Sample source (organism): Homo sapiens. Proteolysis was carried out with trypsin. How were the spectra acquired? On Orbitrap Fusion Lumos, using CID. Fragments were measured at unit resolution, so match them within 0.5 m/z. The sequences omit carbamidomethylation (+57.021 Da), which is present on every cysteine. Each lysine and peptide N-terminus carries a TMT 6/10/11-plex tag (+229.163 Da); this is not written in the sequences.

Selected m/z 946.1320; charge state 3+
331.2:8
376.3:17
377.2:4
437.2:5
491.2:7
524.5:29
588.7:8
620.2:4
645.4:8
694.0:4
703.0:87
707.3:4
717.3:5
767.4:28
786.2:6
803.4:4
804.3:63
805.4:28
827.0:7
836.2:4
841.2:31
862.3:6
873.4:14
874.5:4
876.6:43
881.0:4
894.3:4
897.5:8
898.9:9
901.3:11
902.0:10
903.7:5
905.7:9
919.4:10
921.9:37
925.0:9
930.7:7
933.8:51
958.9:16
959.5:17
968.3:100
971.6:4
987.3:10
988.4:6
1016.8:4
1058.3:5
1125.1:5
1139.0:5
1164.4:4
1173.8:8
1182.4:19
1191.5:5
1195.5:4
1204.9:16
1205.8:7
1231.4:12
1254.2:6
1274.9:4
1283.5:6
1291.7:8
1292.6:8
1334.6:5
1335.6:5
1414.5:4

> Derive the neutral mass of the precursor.
Neutral mass: 2835.374 Da; formula: (m/z − 1.00728) × 3.

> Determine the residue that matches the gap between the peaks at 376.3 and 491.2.
A residue mass of 115.0, that of aspartate (D), matches the observed gap of 114.9.

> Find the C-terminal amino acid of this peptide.
Residue: lysine (K).

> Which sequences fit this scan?
TPFKDEIDEFANS[Phospho]PSEDK
Reliability: 99%
Could also be: none close

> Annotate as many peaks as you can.
331.2 b1, 376.3 y1, 377.2 y1 M+1, 437.2 y6-H3PO4 2+, 491.2 y2, 524.5 b5 2+, 588.7 b6 2+, 620.2 y3, 645.4 b7 2+, 703.0 b8 2+, 707.3 y4, 767.4 b9 2+, 804.3 y5, 805.4 y5 M+1, 841.2 b10 2+, 873.4 y6-H3PO4, 874.5 y6-H3PO4 M+1, 876.6 b11 2+, 925.0 b12-NH3 2+ or b12-H2O 2+, 933.8 b12 2+, 968.3 b13-H3PO4 2+, 971.6 y6, 987.3 y7-H3PO4, 988.4 y7-H3PO4 M+1, 1173.8 b16 2+, 1182.4 b17-H3PO4 2+, 1204.9 y17-H3PO4 2+ or y16 2+, 1231.4 b17 2+, 1334.6 y10-H3PO4, 1335.6 y10-H3PO4 M+1